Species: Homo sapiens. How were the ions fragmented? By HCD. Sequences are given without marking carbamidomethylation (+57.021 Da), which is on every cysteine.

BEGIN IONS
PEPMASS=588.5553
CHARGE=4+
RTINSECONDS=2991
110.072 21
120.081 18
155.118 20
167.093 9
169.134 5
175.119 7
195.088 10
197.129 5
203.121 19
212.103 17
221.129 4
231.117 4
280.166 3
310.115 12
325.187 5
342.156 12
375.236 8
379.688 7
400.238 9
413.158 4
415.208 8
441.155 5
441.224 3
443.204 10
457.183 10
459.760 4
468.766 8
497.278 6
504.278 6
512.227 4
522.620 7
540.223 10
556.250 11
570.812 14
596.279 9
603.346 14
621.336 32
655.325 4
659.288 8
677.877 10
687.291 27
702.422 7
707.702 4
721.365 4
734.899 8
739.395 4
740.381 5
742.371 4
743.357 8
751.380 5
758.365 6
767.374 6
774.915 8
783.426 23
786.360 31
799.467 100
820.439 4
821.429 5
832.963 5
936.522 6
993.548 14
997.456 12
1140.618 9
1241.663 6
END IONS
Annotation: 175.119 y1 +R | 375.236 y3 +SL | 504.278 y4 +E | 603.346 y5 +V | 799.467 y7 +PV | 400.238 y7^2+ | 936.522 y8 +H | 468.766 y8^2+ | 993.548 y9 +G | 497.278 y9^2+ | 1140.618 y10 +F | 570.812 y10^2+ | 1241.663 y11 +T | 621.336 y11^2+ | 677.877 y12^2+ +I | 734.899 y13^2+ +N | 783.426 y14^2+ +P | 522.620 y14^3+ | 832.963 y15^2+ +V | 707.702 y19^3+ | 751.380 y20^3+ +M | 231.117 b2 +VM | 540.223 b5 +DGH | 687.291 b6 +F | 786.360 b7 +V | 997.456 b9 +PN | 459.760 y8-H2O^2+ | 774.915 y14-NH3^2+ | 203.121 a2 | 512.227 a5 | 758.365 a7 | 167.093 internal GH-CO | 169.134 internal VP-CO | 195.088 internal GH | 197.129 internal VP | 212.103 internal PN | 310.115 internal DGH | 325.187 internal PNI | 342.156 internal GHF | 441.155 internal MDGH | 441.224 internal GHFV | 443.204 internal TFGH | 457.183 internal DGHF | 110.072 immonium H | 120.081 immonium F
Peptide call: VMDGHFVPNITFGHPVVESLR [almost certain]
Molecular formula: C107H163N29O29S | Error: +1.2 ppm | Explained intensity: 82% | Cleavages seen: 16 of 20 | Order not shown by the fragments: D3-H5, P15-V16, S19-L20